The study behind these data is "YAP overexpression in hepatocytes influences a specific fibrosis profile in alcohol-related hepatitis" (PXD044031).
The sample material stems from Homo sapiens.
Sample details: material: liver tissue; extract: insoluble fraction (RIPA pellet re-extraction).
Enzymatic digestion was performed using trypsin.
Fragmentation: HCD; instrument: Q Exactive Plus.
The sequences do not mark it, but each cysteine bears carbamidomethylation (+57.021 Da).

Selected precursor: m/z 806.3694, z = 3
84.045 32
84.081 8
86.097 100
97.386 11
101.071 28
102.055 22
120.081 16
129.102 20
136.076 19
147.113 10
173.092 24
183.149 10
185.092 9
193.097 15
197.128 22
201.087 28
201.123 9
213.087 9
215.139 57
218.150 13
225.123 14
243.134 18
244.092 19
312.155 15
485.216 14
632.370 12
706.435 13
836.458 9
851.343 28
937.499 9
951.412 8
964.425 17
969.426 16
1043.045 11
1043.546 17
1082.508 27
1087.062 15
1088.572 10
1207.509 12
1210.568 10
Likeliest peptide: (pyro)-QLEEERNSLQDQLDEEMEAK - 90%
Formula: C98H157N27O42S
Monoisotopic mass: 2416.0700 Da
Precursor error: +6.8 ppm
Matched intensity: 73%
Backbone bonds with an ion: 8 of 19
Taxon: Homo sapiens
Neutral mass: 2416.086 Da
Order not shown by the fragments: Q1-L2, E3-S8, D11-Q12, D14-E18
Annotation:
147.113,y_1
218.150,y_2
851.343,y_7
964.425,y_8
1207.509,y_10
225.123,b_2
969.426,b_8
485.216,b_8 2+
1082.508,b_9
1210.568,b_10
129.102,y_1-H2O
201.123,y_2-NH3
951.412,b_8-H2O
84.045,a_1
197.128,a_2
173.092,int. EA-CO
201.087,int. EA
215.139,int. LE-CO
243.134,int. LE
244.092,int. QD
84.081,immonium K-NH3
86.097,immonium L/I
101.071,immonium Q
102.055,immonium E